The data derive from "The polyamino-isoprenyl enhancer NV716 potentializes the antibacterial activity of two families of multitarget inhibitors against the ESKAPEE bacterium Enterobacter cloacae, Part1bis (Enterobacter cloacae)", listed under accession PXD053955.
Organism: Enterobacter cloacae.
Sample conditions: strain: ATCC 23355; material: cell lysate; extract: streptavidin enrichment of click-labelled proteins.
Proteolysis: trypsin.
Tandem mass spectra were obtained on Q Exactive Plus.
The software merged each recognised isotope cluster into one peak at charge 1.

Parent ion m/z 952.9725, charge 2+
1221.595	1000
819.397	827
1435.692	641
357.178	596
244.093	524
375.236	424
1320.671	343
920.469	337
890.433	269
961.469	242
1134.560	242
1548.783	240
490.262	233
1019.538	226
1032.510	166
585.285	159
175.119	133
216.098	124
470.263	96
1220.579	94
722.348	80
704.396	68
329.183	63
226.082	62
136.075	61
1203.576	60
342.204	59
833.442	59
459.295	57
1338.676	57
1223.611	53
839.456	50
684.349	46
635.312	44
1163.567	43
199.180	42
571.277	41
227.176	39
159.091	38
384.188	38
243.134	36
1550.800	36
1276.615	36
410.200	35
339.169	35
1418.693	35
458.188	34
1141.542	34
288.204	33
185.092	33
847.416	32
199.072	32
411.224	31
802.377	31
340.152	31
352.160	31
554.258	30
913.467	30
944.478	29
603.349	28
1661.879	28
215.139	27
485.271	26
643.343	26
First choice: NELLDVSDVSETIN(deam)SIR
Confidence: 99%
Modified residues: deamidation on N14
Elemental formula: C79H133N21O33
Precursor error: -3.7 ppm
Intensity explained: 69%
Bonds covered: 15 of 16
From protein: Protein translocase subunit SecA (secA, A0A6S5JML9)
Organism: Enterobacter cloacae
Neutral mass: 1903.930 Da
Fragment annotation: 1221.60 y11; 1435.69 y13; 357.18 b3; 244.09 b2; 375.24 y3; 1320.67 y12; 920.47 y8; 1134.56 y10; 1548.78 y14; 490.26 y4; 1019.54 y9; 585.29 b5; 175.12 y1; 216.10 a2; 470.26 b4; 704.40 y6; 329.18 a3; 226.08 b2-H2O; 1203.58 y11-H2O; 342.20 int(LLD); 833.44 y7; 684.35 b6; 199.18 int(LL-CO); 227.18 int(LL); 243.13 int(EL); 339.17 b3-H2O; 288.20 y2; 340.15 b3-NH3; 944.48 precursor-NH3^2; 603.35 y5; 1661.88 y15; 215.14 int(TI)